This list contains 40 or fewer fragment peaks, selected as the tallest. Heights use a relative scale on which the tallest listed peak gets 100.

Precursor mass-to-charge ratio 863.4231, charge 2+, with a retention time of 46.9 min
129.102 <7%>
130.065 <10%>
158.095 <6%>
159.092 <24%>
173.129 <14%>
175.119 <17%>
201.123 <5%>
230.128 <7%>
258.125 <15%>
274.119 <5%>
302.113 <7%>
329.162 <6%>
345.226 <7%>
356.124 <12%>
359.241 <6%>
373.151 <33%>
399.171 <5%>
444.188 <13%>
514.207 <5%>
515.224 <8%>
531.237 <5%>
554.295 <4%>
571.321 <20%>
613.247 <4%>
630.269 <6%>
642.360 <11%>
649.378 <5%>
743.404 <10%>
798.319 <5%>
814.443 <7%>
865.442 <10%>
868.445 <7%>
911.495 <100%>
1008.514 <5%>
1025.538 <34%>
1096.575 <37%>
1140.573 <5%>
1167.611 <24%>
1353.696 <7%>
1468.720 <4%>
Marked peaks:
ion	m/z
y1 +R	175.119
y3 +AV	345.226
y5 +PE	571.321
y6 +A	642.360
y7 +T	743.404
y8 +A	814.443
y9 +P	911.495
y10 +N	1025.538
y11 +A	1096.575
y12 +A	1167.611
y13 +W	1353.696
y14 +D	1468.720
b2 +WA	258.125
b3 +D	373.151
b5 +WA	630.269
y1-NH3	158.095
y5-NH3	554.295
y10-NH3	1008.514
b7-NH3	798.319
a2	230.128
int(DW-CO)	274.119
int(DW)	302.113
int(WAA)	329.162
int(ADWA)	444.188
immonium W	159.092
Peptide call: WADWAANPATAPEAVR [99%]
Modifications: none | Error: +2.7 ppm | Matched intensity: 79% | Observed mass: 1724.832 Da

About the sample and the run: Species: Streptomyces peucetius subsp. caesius. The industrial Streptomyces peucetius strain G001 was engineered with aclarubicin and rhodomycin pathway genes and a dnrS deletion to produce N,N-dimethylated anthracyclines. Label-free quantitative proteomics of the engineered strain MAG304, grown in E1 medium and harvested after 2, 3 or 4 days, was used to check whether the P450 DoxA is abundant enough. Peptides were produced with trypsin as the protease. Fragmentation by HCD; spectra measured on Q Exactive HF.